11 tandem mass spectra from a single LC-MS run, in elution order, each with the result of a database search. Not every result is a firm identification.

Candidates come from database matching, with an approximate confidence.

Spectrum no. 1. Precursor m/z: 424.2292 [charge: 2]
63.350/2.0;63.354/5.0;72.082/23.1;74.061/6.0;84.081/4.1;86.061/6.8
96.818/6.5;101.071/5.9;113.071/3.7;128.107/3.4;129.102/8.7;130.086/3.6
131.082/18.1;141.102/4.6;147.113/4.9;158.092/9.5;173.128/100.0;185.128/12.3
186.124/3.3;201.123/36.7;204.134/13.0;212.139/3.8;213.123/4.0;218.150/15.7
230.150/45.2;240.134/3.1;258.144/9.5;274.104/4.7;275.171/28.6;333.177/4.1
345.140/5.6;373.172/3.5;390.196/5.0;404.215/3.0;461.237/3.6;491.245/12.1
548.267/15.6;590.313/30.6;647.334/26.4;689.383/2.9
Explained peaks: none made
Possible sequences: no confident match

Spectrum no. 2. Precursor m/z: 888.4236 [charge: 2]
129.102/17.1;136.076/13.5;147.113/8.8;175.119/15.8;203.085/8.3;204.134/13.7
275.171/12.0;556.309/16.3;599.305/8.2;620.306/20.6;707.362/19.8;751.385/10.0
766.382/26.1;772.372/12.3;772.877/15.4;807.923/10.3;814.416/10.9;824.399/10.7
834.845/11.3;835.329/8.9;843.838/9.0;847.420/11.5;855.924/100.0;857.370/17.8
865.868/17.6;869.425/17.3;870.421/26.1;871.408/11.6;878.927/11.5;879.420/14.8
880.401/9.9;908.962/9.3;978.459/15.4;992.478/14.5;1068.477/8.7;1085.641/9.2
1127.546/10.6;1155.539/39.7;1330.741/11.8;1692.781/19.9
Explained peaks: {"855.924": "p-CH4SO++", "1155.539": "b9", "620.306": "y6", "707.362": "b5", "129.102": "y1-H2O", "556.309": "y6-CH4SO", "992.478": "b8", "204.134": "y2", "136.076": "immonium Y", "275.171": "y3", "1127.546": "a9", "147.113": "y1", "1068.477": "y10"}
Possible sequences:
1) RFQQFPGMYPTM[Oxidation]AGK isolated at M+1 (confidence 0.85)
Mods: oxidation on M12

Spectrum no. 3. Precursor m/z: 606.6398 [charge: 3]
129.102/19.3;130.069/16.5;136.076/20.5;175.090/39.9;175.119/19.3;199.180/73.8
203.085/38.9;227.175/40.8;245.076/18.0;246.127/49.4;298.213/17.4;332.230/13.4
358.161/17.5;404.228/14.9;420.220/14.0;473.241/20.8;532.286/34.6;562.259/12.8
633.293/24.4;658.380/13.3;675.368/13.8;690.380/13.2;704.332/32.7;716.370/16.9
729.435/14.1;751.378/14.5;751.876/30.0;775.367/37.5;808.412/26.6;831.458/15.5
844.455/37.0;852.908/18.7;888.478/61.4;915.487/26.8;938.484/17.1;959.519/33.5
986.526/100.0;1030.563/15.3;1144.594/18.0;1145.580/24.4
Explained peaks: {"888.478": "y9", "175.090": "a2", "203.085": "b2", "959.519": "y10", "751.876": "y15++", "808.412": "y16++", "1145.580": "y12", "129.102": "y1-H2O", "358.161": "int. IDE", "831.458": "y8", "1030.563": "y11", "675.368": "y6", "332.230": "y3"}
Possible sequences:
1) MAIDEIN[Deamidated]AAGGVEVDGKK (confidence 0.50)
2) MAIDEINAAGGVEVDGKK isolated at M+1 (confidence 0.35)
A deamidated peptide is hard to tell from a heavier isotope of the unmodified one.

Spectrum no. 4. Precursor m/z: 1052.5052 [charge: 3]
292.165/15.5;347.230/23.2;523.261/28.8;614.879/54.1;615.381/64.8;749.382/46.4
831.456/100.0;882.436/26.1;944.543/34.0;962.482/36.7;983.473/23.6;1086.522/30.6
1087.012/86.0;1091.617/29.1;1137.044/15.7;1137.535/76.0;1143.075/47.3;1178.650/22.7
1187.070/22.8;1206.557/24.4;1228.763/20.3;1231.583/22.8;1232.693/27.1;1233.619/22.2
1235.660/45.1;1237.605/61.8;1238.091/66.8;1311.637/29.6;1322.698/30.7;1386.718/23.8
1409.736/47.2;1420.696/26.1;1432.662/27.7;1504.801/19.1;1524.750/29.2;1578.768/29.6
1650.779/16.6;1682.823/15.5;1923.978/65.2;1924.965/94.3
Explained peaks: {"1087.012": "y19++", "1137.535": "y20++", "1237.605": "y22++", "523.261": "y4", "1432.662": "y25++", "882.436": "b7", "1187.070": "y21++", "1137.044": "b20-H2O++", "292.165": "b2"}
Possible sequences:
1) YKENFTVTPPEIALN[Deamidated]EGDDRINDGQYR (confidence 0.40)

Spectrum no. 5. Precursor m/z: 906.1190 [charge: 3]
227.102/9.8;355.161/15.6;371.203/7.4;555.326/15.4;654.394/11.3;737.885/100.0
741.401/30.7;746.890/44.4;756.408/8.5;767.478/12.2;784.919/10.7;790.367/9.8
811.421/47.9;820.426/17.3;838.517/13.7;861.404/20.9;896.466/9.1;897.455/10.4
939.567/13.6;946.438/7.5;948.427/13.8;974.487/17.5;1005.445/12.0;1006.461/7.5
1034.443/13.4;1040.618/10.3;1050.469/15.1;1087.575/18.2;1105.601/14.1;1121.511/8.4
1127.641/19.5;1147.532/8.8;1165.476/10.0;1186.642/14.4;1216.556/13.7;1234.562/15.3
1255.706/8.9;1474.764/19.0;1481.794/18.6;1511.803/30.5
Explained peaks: {"741.401": "y14++", "1127.641": "y11", "1481.794": "y14", "355.161": "int. PEQ", "555.326": "y5", "1234.562": "b12", "1216.556": "b12-H2O", "838.517": "y8", "939.567": "y9", "1034.443": "b10", "767.478": "y7", "654.394": "y6", "784.919": "y15++", "1040.618": "y10", "1255.706": "y12", "1147.532": "b11", "371.203": "y3"}
Possible sequences:
1) IGLSM[Oxidation]DASDQLSPEQSTTALVALHSK isolated at M+1 (confidence 0.90)
Mods: oxidation on M5

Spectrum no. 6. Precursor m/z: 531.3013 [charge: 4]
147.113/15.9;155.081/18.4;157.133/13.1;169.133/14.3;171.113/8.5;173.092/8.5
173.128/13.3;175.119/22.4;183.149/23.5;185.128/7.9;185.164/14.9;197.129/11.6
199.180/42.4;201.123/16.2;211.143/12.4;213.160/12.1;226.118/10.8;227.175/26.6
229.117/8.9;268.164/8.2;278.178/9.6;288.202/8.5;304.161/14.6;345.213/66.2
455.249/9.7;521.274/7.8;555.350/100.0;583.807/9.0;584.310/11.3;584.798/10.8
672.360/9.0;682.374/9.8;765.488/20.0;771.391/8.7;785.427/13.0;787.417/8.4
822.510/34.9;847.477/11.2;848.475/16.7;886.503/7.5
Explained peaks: {"555.350": "y5", "345.213": "y3", "199.180": "a2", "822.510": "y8", "227.175": "b2", "183.149": "int. PI-CO", "765.488": "y7", "155.081": "int. GP", "147.113": "y1", "157.133": "int. AI-CO", "211.143": "int. PI", "278.178": "y5++", "771.391": "b7", "173.092": "int. TA", "171.113": "int. IG", "268.164": "int. IGP", "185.128": "int. AI"}
Possible sequences:
1) IIETADQTAATAIGPIPLPTK isolated at M+1 (confidence 0.90)
Mods: none

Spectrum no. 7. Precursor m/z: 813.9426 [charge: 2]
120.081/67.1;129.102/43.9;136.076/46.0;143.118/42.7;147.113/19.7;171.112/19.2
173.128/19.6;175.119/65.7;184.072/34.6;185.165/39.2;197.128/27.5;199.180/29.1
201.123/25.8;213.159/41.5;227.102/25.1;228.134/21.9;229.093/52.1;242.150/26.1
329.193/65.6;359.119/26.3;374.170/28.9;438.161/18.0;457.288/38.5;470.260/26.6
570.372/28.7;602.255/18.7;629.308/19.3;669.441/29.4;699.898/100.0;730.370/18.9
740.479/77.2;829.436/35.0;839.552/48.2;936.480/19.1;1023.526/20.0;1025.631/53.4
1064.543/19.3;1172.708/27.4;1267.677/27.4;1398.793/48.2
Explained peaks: {"699.898": "y12++", "740.479": "y7", "120.081": "immonium F", "175.119": "y1", "329.193": "y3", "1025.631": "y9", "229.093": "b2", "1398.793": "y12", "839.552": "y8", "143.118": "int. VA-CO", "213.159": "int. VI", "185.165": "int. VI-CO", "457.288": "y4", "669.441": "y6", "374.170": "int. PEF", "570.372": "y5", "1172.708": "y10", "227.102": "int. PE", "171.112": "int. VA", "602.255": "b5", "438.161": "b4-NH3"}
Possible sequences:
1) [Carbamidomethyl]-GNPEFWVAVIKPGR (confidence 0.70)

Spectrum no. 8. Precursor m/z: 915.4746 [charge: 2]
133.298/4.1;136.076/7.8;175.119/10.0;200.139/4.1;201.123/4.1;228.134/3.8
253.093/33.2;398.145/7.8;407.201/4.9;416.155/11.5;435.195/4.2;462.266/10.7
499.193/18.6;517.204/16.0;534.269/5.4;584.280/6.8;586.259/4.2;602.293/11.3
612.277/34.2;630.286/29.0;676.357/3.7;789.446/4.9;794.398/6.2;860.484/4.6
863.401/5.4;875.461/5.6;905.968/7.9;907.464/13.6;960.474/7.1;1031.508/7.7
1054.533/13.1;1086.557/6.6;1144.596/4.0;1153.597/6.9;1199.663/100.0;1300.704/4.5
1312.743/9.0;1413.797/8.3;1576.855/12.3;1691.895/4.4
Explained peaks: {"1199.663": "y11", "612.277": "b5-H2O", "253.093": "b2", "630.286": "b5", "499.193": "b4-H2O", "517.204": "b4", "1576.855": "y14", "416.155": "b3", "602.293": "a5", "462.266": "y4", "175.119": "y1", "1312.743": "y12", "1413.797": "y13", "905.968": "p-H2O++", "136.076": "immonium Y", "398.145": "b3-H2O", "1153.597": "b10", "789.446": "y7", "860.484": "y8", "1691.895": "y15", "676.357": "y6"}
Possible sequences:
1) HDYTIPELALVDVSTR isolated at M+1 (confidence 0.99)
Mods: none

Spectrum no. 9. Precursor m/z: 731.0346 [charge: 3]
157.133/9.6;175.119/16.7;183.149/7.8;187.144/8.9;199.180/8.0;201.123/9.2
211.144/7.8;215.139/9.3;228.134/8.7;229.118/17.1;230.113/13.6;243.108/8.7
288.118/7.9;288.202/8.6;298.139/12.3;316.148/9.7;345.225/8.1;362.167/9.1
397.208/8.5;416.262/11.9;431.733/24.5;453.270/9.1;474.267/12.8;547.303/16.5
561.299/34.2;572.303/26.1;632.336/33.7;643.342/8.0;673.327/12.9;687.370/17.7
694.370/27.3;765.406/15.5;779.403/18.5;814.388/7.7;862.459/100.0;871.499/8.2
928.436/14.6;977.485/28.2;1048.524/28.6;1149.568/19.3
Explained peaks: {"862.459": "y8", "1048.524": "y10", "977.485": "y9", "694.370": "y6", "431.733": "y8++", "1149.568": "y11", "229.118": "b2", "175.119": "y1", "547.303": "y5", "765.406": "y7", "928.436": "b10", "298.139": "b3-H2O", "416.262": "y4", "316.148": "b3", "215.139": "int. LT", "201.123": "a2", "187.144": "int. LT-CO", "228.134": "int. NL", "288.202": "y2", "397.208": "b4-H2O", "345.225": "y3", "288.118": "int. TAD", "814.388": "b9"}
Possible sequences:
1) IDSVGGDVANLTADPAFMAGLR isolated at M+1 (confidence 0.99)
Mods: none

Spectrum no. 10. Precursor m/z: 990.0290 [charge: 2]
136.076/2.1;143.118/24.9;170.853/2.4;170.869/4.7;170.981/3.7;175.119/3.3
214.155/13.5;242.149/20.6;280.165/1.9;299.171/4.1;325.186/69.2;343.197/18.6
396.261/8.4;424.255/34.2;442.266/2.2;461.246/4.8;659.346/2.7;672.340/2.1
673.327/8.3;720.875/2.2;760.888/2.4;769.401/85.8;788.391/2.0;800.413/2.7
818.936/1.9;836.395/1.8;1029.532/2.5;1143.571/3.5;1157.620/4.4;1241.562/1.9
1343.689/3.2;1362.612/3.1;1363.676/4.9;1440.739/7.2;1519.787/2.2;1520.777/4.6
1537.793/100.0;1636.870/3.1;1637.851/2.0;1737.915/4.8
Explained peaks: {"1537.793": "y15", "769.401": "y15++", "325.186": "b3-H2O", "424.255": "b4-H2O", "143.118": "a1", "242.149": "b2", "343.197": "b3", "214.155": "a2", "1440.739": "y14", "1737.915": "y17", "1520.777": "y15-NH3", "299.171": "int. ALN", "1143.571": "y11", "175.119": "y1", "1343.689": "y13", "1636.870": "y16", "659.346": "y6", "1029.532": "y10", "760.888": "y15-NH3++", "1519.787": "y15-H2O", "442.266": "b4", "720.875": "y14++", "788.391": "y7", "818.936": "y16++"}
Possible sequences:
1) [Carbamidomethyl]-IATVPPSLNGALEALNADR (confidence 0.70)

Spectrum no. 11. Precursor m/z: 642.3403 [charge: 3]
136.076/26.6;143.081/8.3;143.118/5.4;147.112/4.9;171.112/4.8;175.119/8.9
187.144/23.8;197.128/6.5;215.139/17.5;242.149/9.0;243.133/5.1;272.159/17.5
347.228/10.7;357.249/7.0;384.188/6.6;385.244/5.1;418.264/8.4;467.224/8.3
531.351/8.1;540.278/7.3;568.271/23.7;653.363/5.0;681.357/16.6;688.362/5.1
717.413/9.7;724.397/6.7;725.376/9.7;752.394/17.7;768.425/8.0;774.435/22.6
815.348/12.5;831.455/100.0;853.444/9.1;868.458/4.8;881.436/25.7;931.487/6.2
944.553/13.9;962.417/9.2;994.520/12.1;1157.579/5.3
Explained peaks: {"136.076": "immonium Y", "881.436": "y7", "187.144": "a2", "568.271": "y4", "752.394": "y6", "215.139": "b2", "272.159": "b3", "681.357": "y5", "994.520": "y8", "175.119": "y1", "467.224": "y3", "768.425": "b8", "357.249": "a4", "384.188": "int. PTNA", "197.128": "b2-H2O", "931.487": "b9", "143.118": "int. LG-CO", "1157.579": "y9", "385.244": "b4", "243.133": "int. IE", "171.112": "int. LG"}
Possible sequences:
1) TLGLPTNAYIEALTYT[Formyl]R (confidence 0.85)
Mods: formylation on T16

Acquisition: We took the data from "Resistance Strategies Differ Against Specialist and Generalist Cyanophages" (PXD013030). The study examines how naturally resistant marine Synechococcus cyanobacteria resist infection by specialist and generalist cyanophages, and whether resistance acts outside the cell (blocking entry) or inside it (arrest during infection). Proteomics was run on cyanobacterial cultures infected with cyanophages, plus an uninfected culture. Recorded for this sample: organism: Synechococcus; treatment: uninfected. The digesting enzyme was trypsin. MS2 spectra: HCD, acquired on Q Exactive.